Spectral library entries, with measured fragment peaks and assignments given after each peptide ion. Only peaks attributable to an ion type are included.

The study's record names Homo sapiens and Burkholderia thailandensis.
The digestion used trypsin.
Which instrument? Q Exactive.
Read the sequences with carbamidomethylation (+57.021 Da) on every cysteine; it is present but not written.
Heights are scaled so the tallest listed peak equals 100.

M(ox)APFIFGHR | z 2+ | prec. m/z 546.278
110.072  3% <immonium H>; 120.048  2% <a1>; 120.081  21% <immonium F>; 155.082  6% <b2-CH4SO>; 158.093  2% <y1-NH3>; 175.119  19% <y1>; 191.085  93% <a2>; 217.134  25% <int. PF-CO>;
219.080  26% <b2>; 245.129  27% <int. PF>; 252.136  3% <b3-CH4SO>; 312.177  3% <y2>; 316.132  2% <b3>; 316.166  2% <int. APF>; 358.212  8% <int. PFI>; 369.200  15% <y3>;
429.248  2% <int. APFI>; 437.240  43% <y7++>; 463.205  2% <b4>; 472.758  2% <y8++>; 499.244  2% <y4-NH3>; 514.277  11% <precursor-CH4SO++>; 516.268  37% <y4>; 548.294  2% <a5>;
576.288  2% <b5>; 629.352  38% <y5>; 699.362  2% <int. PFIFGH>; 776.421  24% <y6>; 856.449  5% <y7-NH3>; 873.474  100% <y7>; 944.511  6% <y8>
Match probability: 99%

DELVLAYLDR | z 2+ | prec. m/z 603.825
102.055  14% <immonium E>; 136.076  16% <immonium Y>; 157.134  12% <int. LA-CO>; 175.119  26% <y1>; 185.130  15% <int. LA>; 217.082  25% <a2>; 245.077  96% <b2>; 358.162  55% <b3>;
457.231  19% <b4>; 566.295  19% <y4>; 637.329  44% <y5>; 750.415  100% <y6>; 849.479  39% <y7>
Match probability: 99%